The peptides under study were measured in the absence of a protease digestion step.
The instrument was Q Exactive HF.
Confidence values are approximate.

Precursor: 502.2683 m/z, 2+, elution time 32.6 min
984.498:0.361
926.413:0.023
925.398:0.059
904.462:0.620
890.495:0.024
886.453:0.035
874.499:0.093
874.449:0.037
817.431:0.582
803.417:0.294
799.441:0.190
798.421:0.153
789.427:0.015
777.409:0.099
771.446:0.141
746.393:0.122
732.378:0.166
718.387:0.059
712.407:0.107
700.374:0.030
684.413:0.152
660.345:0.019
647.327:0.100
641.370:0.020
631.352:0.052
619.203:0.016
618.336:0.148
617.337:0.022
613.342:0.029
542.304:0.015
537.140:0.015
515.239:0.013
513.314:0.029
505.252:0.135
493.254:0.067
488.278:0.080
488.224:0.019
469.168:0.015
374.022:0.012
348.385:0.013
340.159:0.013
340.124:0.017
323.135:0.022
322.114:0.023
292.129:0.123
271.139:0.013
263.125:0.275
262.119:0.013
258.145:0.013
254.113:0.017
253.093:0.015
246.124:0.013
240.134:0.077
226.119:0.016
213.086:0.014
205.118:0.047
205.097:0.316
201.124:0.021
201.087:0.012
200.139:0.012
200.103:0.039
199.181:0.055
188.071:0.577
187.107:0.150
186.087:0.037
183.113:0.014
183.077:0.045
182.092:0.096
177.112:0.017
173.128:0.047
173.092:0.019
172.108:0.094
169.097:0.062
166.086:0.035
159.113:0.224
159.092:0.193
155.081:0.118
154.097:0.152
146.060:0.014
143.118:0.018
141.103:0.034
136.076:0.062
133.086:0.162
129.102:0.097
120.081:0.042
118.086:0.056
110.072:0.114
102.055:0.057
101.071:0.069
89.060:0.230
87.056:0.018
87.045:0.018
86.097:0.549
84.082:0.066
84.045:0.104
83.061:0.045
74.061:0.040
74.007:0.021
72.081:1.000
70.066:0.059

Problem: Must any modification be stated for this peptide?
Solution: No, none.

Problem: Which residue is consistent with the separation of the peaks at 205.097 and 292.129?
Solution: The gap amounts to 87.032; the matching residue is serine (S) at residue mass 87.032.

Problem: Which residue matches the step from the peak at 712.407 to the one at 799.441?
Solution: Gap of 87.034 observed, consistent with residue mass 87.032 for serine (S).

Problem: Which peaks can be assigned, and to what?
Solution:
72.08  V immonium
904.46  y9
817.43  y8
205.10  y1
159.11  a2
159.09  W immonium
799.44  b9
684.41  a8
187.11  b2
771.45  a9
292.13  y2
746.39  y7
712.41  b8
647.33  y6
240.13  b3-H2O
169.10  b2-H2O
200.10  int(AGA)
886.45  y9-H2O
513.31  b5
641.37  b7
258.15  b3

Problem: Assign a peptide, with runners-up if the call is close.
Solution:
- VSAVRAGASW [0.99]

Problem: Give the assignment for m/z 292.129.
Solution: The peak at m/z 292.129 is the ion y2, which here means the last 2 residues (SW), charge 1+.

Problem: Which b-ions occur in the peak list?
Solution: b2, b3, b5, b7, b8 and b9.

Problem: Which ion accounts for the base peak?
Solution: The ion V immonium gives the peak at m/z 72.081; it corresponds to the immonium ion of valine.

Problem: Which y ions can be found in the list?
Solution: y1, y2, y6, y7, y8 and y9.